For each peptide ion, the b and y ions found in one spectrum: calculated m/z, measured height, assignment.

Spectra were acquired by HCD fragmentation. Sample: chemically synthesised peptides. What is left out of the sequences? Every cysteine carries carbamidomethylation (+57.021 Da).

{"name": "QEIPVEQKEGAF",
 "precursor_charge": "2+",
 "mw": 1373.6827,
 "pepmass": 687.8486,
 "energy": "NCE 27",
 "Mz": [166.086,237.123,258.108,371.193,454.230,502.756,551.282,559.298,567.314,605.309,679.341,808.384,907.452,952.510,1004.505,1117.589],
 "rel_int": [7.00,2.00,50.98,40.99,4.00,45.00,9.00,10.00,1.00,1.00,37.99,18.01,6.00,2.00,100.00,10.00],
 "ion": ["y1","y2","b2","b3","y8++","y9++","y5","y10++","b5","b11++","y6","y7","y8","b8","y9","y10"]}

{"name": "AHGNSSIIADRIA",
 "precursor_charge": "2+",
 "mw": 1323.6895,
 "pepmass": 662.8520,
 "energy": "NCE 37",
 "Mz": [209.103,266.125,359.240,380.168,474.267,545.304,618.328,627.333,658.388,771.472,858.504,945.536,1059.579,1116.601],
 "rel_int": [100.00,20.00,36.01,4.00,6.00,13.00,7.00,14.00,18.01,11.00,13.00,14.00,17.00,77.98],
 "ion": ["b2","b3","y3","b4","y4","y5","b12++","y12++","y6","y7","y8","y9","y10","y11"]}

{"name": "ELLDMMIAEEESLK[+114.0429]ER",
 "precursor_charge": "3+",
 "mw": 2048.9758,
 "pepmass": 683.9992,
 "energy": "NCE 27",
 "Mz": [175.119,243.134,304.162,356.218,373.711,438.233,471.245,502.754,546.299,567.275,602.285,602.794,659.336,724.856,733.326,746.416,790.376,846.410,847.890,875.458,904.432,917.447,1004.501,1046.490,1133.543,1204.580,1317.664],
 "rel_int": [16.00,62.01,34.01,8.00,7.00,4.00,7.00,13.00,68.02,18.99,6.00,72.02,74.02,75.00,14.00,75.00,54.00,9.00,70.02,68.02,54.00,5.00,70.02,4.00,58.01,100.00,18.01],
 "ion": ["y1","b2","y2","b3","y5++","y6++","b4","y7++","y3","y8++","b5","y9++","y10++","y11++","b6","y5","y12++","b7","y13++","y6","y14++","b8","y7","b9","y8","y9","y10"]}

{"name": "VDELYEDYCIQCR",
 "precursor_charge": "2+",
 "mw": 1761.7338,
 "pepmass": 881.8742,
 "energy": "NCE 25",
 "Mz": [175.119,215.103,335.150,344.145,457.229,463.208,576.292,620.293,653.763,710.305,736.323,749.335,774.827,864.362,899.386,1014.413,1027.426,1143.456,1187.456,1300.540,1306.519,1419.603,1428.599,1548.646],
 "rel_int": [6.00,27.00,22.00,74.02,37.99,47.00,18.99,17.00,9.00,7.00,39.99,9.00,5.00,9.00,37.99,62.99,6.00,100.00,4.00,3.00,91.02,14.00,1.00,3.00],
 "ion": ["y1","b2","y2","b3","b4","y3","y4","b5","y9++","y10++","y5","b6","y11++","b7","y6","y7","b8","y8","b9","b10","y9","y10","b11","y11"]}

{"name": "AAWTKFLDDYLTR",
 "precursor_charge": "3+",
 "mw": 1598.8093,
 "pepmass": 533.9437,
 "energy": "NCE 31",
 "Mz": [143.081,175.119,276.167,276.661,329.161,334.174,389.251,391.688,430.208,521.764,552.314,558.303,585.811,636.335,667.341,705.372,729.375,764.893,782.368,818.456,895.452,933.483,1042.520,1048.510,1170.615,1211.573,1271.663],
 "rel_int": [47.00,12.00,33.01,6.00,5.00,1.00,60.01,1.00,4.00,3.00,40.99,3.00,54.00,75.98,37.01,9.00,100.00,17.00,47.00,2.00,30.00,2.00,52.00,6.00,9.00,1.00,3.00],
 "ion": ["b2","y1","y2","y4++","b3","y5++","y3","y6++","b4","y8++","y4","b5","y9++","y10++","y5","b6","y11++","y12++","y6","b7","y7","b8","y8","b9","y9","b10","y10"]}

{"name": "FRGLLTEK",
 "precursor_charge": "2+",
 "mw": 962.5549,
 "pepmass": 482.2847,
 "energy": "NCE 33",
 "Mz": [147.113,276.155,304.177,344.711,361.198,377.203,408.751,409.232,474.282,490.287,587.366,688.414,817.457],
 "rel_int": [89.99,22.00,9.00,5.00,3.00,20.00,3.00,3.00,29.00,5.00,50.98,58.98,100.00],
 "ion": ["y1","y2","b2","b6++","b3","y3","y7++","b7++","b4","y4","b5","b6","b7"]}

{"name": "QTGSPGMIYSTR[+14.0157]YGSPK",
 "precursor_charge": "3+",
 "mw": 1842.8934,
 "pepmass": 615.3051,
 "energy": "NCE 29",
 "Mz": [230.114,244.166,374.167,455.243,536.775,551.282,593.317,658.837,687.348,735.874,779.390,807.901,822.447,849.401,858.425,909.479,1072.542,1185.626],
 "rel_int": [4.00,10.00,1.00,2.00,12.00,2.00,15.00,8.00,24.00,100.00,6.00,29.00,2.00,3.00,10.00,7.00,13.00,4.00],
 "ion": ["b2","y2","b4","y8++","y9++","y5","y10++","y11++","y12++","y13++","y14++","y15++","y7","b16++","y16++","y8","y9","y10"]}

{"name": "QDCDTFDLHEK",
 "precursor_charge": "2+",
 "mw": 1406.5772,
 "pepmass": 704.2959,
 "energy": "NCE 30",
 "Mz": [147.113,244.093,276.155,404.123,413.214,445.224,502.738,519.150,526.298,582.753,631.243,640.267,641.325,788.394,889.441,1004.468,1132.436,1164.499,1279.526],
 "rel_int": [18.99,39.99,52.00,12.00,100.00,8.00,3.00,3.00,85.99,26.00,17.00,8.00,77.98,85.99,79.98,66.99,2.00,50.98,22.00],
 "ion": ["y1","b2","y2","b3","y3","y7++","y8++","b4","y4","y9++","b10++","y10++","y5","y6","y7","y8","b9","y9","y10"]}